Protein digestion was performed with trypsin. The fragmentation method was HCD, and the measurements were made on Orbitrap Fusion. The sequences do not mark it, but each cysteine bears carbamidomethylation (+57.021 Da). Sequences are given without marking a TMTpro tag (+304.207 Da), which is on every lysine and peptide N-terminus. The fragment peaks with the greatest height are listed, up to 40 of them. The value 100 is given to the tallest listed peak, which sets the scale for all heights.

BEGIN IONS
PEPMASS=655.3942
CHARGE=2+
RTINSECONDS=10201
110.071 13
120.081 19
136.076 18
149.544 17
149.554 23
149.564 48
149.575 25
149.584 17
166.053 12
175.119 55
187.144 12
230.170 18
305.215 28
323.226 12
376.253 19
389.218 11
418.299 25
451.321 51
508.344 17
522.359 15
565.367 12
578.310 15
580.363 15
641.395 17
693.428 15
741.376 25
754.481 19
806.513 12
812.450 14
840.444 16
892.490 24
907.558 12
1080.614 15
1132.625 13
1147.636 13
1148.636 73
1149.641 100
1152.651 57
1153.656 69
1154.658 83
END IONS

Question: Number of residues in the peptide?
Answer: The peptide has 8 residues.

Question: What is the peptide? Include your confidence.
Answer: LFQLTVER
ID confidence: 99%

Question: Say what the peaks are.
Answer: 120.08 -> imm. F, 175.12 -> y1, 305.22 -> tag ion, 418.30 -> b1, 565.37 -> b2, 693.43 -> b3, 806.51 -> b4, 892.49 -> y7, 907.56 -> b5

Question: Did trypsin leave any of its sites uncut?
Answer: None were missed.

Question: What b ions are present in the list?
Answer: b1, b2, b3, b4 and b5.

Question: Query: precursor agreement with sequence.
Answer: The computed m/z is 655.3936; the error is therefore +0.9 ppm.